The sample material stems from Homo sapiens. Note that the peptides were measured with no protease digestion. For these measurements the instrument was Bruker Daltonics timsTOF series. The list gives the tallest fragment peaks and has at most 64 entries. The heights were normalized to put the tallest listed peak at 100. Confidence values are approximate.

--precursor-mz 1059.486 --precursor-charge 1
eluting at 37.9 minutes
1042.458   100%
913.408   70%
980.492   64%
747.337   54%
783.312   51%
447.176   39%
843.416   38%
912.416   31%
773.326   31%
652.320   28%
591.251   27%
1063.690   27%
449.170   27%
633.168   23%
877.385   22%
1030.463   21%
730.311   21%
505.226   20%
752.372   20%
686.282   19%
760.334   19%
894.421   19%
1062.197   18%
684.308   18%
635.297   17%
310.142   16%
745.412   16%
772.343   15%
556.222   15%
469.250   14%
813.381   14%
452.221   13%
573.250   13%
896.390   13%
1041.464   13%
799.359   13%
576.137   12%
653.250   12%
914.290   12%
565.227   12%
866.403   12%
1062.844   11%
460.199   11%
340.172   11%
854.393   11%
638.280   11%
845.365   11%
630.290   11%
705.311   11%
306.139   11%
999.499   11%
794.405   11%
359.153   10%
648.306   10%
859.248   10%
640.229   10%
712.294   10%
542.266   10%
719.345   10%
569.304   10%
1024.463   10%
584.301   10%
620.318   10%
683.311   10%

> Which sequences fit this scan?
SEGVSMRFF
P(correct): 99%
Runners-up: n/a

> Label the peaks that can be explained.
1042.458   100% prec-NH3
913.408   70% ?
980.492   64% ?
747.337   54% b_7
783.312   51% ?
447.176   39% ?
843.416   38% y_7
912.416   31% ?
773.326   31% ?
652.320   28% ?
591.251   27% b_6
1063.690   27% ?
449.170   27% ?
633.168   23% ?
877.385   22% b_8-NH3
1030.463   21% ?
730.311   21% b_7-NH3
505.226   20% ?
752.372   20% ?
686.282   19% ?
760.334   19% ?
894.421   19% b_8
1062.197   18% ?
684.308   18% ?
635.297   17% ?
310.142   16% ?
745.412   16% ?
772.343   15% ?
556.222   15% ?
469.250   14% y_3
813.381   14% ?
452.221   13% ?
573.250   13% ?
896.390   13% ?
1041.464   13% prec-H2O
799.359   13% ?
576.137   12% ?
653.250   12% ?
914.290   12% ?
565.227   12% ?
866.403   12% a_8
1062.844   11% ?
460.199   11% b_5
340.172   11% ?
854.393   11% ?
638.280   11% ?
845.365   11% ?
630.290   11% ?
705.311   11% ?
306.139   11% ?
999.499   11% ?
794.405   11% ?
359.153   10% ?
648.306   10% ?
859.248   10% ?
640.229   10% ?
712.294   10% ?
542.266   10% ?
719.345   10% a_7
569.304   10% ?
1024.463   10% ?
584.301   10% ?
620.318   10% ?
683.311   10% ?

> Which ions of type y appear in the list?
y3 and y7.

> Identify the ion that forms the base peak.
At m/z 1042.458 the ion is prec-NH3, which denotes the whole peptide after loss of ammonia.

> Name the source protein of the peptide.
Phosphatidylinositol 3,4,5-trisphosphate 5-phosphatase 1 (INPP5D, Q92835), residues 68 to 76.